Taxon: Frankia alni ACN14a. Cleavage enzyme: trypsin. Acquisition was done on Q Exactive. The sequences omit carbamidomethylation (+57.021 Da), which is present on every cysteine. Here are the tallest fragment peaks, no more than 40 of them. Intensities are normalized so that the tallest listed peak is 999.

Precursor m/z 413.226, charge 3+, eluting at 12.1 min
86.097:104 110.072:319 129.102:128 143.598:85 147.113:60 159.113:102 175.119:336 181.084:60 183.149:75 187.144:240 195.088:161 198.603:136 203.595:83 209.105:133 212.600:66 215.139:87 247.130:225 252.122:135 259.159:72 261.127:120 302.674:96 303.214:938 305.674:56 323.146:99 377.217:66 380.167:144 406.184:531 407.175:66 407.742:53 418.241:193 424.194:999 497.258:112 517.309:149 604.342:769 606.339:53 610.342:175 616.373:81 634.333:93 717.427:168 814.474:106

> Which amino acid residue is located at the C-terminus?
Residue: arginine (R).

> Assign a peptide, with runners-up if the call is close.
HGQTPLSVDKR [near certain]

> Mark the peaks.
L/I immonium (86.097); H immonium (110.072); y2-NH3 2+ (143.598); y1 (175.119); b2 (195.088); b4-H2O 2+ (203.595); b4 2+ (212.600); b5-H2O 2+ (252.122); y4 2+ (259.159); b5 2+ (261.127); y5 2+ (302.674); y2 (303.214); b3 (323.146); b4-H2O (406.184); y7 2+ (407.742); y3 (418.241); b4 (424.194); y4 (517.309); y5 (604.342); a6 (606.339); b6 (634.333); y6 (717.427); y7 (814.474)

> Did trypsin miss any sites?
Yes, 1: after K10.

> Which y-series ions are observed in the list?
y1, y2, y3, y4, y5, y6 and y7.

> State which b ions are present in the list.
b2, b3, b4, b5 and b6.

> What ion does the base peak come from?
The peak at m/z 424.194 is b4: the first 4 residues (HGQT), charge 1+.